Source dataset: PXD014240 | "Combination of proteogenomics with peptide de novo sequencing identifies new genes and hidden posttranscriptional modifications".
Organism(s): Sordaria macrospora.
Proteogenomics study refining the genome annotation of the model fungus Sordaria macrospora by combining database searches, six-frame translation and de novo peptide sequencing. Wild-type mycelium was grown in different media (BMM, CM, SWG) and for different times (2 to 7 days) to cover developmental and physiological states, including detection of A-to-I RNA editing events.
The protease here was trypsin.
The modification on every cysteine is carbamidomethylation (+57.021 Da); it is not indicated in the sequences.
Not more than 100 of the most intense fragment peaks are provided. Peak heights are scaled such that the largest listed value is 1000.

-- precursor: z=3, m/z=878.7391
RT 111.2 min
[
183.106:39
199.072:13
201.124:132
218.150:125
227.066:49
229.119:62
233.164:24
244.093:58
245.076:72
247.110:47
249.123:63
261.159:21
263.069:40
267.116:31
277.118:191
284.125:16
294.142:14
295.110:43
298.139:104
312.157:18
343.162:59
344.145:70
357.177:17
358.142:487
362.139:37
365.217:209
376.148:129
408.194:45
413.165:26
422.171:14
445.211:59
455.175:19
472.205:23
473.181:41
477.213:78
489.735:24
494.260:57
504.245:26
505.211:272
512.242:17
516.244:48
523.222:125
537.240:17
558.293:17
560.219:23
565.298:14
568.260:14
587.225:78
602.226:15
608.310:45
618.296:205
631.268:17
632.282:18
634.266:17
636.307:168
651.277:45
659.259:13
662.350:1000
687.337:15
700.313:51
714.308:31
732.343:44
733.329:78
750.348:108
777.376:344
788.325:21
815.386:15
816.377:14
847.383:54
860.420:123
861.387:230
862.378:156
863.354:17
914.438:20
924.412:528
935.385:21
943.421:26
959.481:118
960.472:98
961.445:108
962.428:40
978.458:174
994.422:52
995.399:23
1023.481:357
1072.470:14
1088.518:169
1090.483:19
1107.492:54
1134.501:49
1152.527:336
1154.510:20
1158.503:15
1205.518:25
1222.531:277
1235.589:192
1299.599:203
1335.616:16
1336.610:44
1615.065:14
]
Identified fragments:
* 201.124 = a2
* 218.150 = y2
* 227.066 = internal ED-H2O
* 229.119 = b2
* 233.164 = internal FL-CO
* 244.093 = internal NE
* 245.076 = internal ED
* 247.110 = internal VM[Oxidation]
* 249.123 = internal FE-CO
* 261.159 = internal FL
* 263.069 = internal M[Oxidation]D
* 267.116 = internal M[Oxidation]F-CO
* 277.118 = internal FE
* 284.125 = internal DPA
* 295.110 = internal M[Oxidation]F
* 298.139 = internal PAE
* 312.157 = b3-CH4SO
* 343.162 = internal NEV
* 344.145 = internal VED
* 357.177 = internal LNE
* 358.142 = b3-H2O
* 362.139 = internal VM[Oxidation]D
* 365.217 = y3
* 376.148 = b3
* 408.194 = internal M[Oxidation]FL
* 413.165 = internal DPAE
* 445.211 = internal PAEF
* 472.205 = internal NEVE
* 494.260 = y4
* 504.245 = internal FLNE
* 505.211 = b4-H2O
* 512.242 = y9^2
* 516.244 = internal PAEFA
* 523.222 = b4
* 565.298 = y5
* 568.260 = y10-NH3^2
* 608.310 = a5
* 618.296 = b5-H2O
* 636.307 = b5
* 662.350 = y6
* 732.343 = b6-H2O
* 733.329 = b6-NH3
* 750.348 = b6
* 777.376 = y7
* 860.420 = y8-CH4SO
* 861.387 = b7-H2O
* 924.412 = y8
* 959.481 = y9-CH4SO
* 961.445 = b8-NH3
* 978.458 = b8
* 1023.481 = y9
* 1088.518 = y10-CH4SO
* 1090.483 = b9-NH3
* 1107.492 = b9
* 1134.501 = y10-H2O
* 1152.527 = y10
* 1222.531 = b10
* 1235.589 = y11-CH4SO
* 1299.599 = y11
* 1335.616 = b11
ID: EVM[Oxidation]FLNEVEDIFEVM[Oxidation]DPAEFAK - confident, 99%
Theoretical neutral mass: 2633.1917 Da; Explained intensity: 86%; Bond coverage: 18 of 21; Source protein: Serine/threonine-protein phosphatase 2A 56 kDa regulatory subunit (SMACR_02633, A0A8S9A3A6); Protein's organism: Sordaria macrospora